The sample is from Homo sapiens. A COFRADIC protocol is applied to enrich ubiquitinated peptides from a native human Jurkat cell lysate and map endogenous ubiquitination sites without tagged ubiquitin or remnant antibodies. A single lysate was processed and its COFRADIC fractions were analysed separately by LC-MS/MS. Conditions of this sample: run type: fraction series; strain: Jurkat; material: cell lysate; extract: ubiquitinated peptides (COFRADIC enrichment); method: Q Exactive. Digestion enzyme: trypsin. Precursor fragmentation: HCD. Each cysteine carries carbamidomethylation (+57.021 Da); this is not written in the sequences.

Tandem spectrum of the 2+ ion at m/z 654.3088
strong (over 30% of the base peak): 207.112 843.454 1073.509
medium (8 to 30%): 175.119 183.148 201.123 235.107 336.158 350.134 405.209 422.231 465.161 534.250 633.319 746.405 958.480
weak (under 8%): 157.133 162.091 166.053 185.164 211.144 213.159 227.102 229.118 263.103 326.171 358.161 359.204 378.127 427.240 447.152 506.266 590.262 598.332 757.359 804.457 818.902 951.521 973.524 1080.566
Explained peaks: 175.119 y1 +R, 405.209 y3 +TE, 534.250 y4 +Q[+0.9840], 633.319 y5 +V, 746.405 y6 +I, 843.454 y7 +P, 422.231 y7²⁺, 958.480 y8 +D, 1073.509 y9 +D, 235.107 b2 +SF, 350.134 b3 +D, 465.161 b4 +D, 447.152 b4-H2O, 207.112 a2, 183.148 internal PI-CO, 185.164 internal IV-CO, 201.123 internal VQ[+0.9840]-CO, 211.144 internal PI, 213.159 internal IV, 229.118 internal VQ[+0.9840], 263.103 internal FD, 326.171 internal DPI, 378.127 internal FDD
Peptide call: SFDDPIVQ[+0.9840]TER (0.99)
Mods: deamidation on Q8
Formula: C56H86N14O22
Calculated mass: 1306.6041 Da
Intensity explained: 86%
Bond coverage: 8 of 10
Neutral mass: 1306.603 Da
Stretches of unproven order: S1-F2, T9-E10